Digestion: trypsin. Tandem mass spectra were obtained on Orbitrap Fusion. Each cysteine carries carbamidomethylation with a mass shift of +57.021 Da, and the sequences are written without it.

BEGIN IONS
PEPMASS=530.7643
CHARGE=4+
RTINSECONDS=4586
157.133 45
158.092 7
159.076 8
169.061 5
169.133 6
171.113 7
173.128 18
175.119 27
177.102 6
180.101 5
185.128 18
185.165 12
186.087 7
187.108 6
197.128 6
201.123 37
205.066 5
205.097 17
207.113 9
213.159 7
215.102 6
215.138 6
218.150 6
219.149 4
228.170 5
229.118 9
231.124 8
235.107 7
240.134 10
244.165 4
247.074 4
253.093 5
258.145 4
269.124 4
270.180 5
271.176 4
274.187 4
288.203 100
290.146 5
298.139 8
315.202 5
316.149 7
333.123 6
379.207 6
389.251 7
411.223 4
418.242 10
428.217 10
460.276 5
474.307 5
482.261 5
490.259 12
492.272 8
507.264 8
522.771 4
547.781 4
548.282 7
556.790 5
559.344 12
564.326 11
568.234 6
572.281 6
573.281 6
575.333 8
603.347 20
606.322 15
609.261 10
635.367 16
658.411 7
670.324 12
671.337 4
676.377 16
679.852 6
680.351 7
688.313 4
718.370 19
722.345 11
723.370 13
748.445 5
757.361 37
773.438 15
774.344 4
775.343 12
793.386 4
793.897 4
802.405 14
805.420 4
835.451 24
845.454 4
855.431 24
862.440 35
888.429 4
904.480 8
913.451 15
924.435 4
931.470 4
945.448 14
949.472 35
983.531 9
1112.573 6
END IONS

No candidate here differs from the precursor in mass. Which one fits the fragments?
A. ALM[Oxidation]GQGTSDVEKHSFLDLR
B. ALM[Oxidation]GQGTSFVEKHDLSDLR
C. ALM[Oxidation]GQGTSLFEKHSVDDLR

Candidate B.

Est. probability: 99%
Explained peaks: y2 = 288.20 | a2 = 157.13 | y1 = 175.12 | y7 = 855.43 | y5 = 603.35 | y6 = 718.37 | b2 = 185.13 | y10^2+ = 606.32 | y14^2+ = 802.41 | y12^2+ = 723.37 | y4 = 490.26 | y7^2+ = 428.22 | y8 = 983.53 | DLS-H2O internal = 298.14 | y8^2+ = 492.27 | DLS internal = 316.15 | y9-NH3^2+ = 548.28 | y1-NH3 = 158.09 | y11^2+ iso1 = 680.35 | y9 = 1112.57 | b16^3+ = 573.28 | M[Oxidation]GQ internal = 333.12 | y11^2+ = 679.85 | y9^2+ = 556.79 | y11-NH3^2+ = 671.34 | y2-NH3 = 271.18 | y14-NH3^2+ = 793.90 | y9-H2O^2+ = 547.78